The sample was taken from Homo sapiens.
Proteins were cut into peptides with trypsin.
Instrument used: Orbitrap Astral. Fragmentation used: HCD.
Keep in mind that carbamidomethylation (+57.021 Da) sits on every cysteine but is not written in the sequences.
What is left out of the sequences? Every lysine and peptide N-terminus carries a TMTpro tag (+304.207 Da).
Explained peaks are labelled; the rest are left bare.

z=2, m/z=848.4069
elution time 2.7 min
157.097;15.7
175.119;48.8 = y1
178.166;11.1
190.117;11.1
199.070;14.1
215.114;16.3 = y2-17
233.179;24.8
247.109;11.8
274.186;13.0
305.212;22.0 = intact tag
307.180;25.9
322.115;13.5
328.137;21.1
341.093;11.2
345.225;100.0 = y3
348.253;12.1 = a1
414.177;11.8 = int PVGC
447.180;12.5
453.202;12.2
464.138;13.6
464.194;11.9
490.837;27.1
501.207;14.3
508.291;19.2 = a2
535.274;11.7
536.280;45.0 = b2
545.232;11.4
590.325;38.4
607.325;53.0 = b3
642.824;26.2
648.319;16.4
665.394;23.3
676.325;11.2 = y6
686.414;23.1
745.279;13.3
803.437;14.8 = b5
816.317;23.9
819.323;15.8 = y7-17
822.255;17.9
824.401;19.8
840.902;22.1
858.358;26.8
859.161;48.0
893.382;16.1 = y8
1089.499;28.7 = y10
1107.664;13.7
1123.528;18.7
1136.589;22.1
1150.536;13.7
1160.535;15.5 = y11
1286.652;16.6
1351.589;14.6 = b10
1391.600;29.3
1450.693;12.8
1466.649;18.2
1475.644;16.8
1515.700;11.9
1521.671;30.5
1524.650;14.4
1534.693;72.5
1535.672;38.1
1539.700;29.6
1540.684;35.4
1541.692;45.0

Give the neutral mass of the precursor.
With 1.00728 as the proton mass, (m/z − 1.00728) × 2 = 1694.799 Da.

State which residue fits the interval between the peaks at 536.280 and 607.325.
The step is 71.045; alanine (A) has residue mass 71.037 and matches it.

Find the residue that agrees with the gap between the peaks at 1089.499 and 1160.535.
Observed 71.036, residue mass 71.037, matched to alanine (A).

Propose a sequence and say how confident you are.
ACAPVGCSEDLGR
Confidence in the match: 0.99
Competing matches: none found

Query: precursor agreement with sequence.
The m/z should be 848.4093 in theory, so the error is -2.8 ppm.

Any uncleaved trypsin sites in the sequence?
No.

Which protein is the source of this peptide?
5-azacytidine-induced protein 2 (AZI2, Q9H6S1), residues 256 to 268.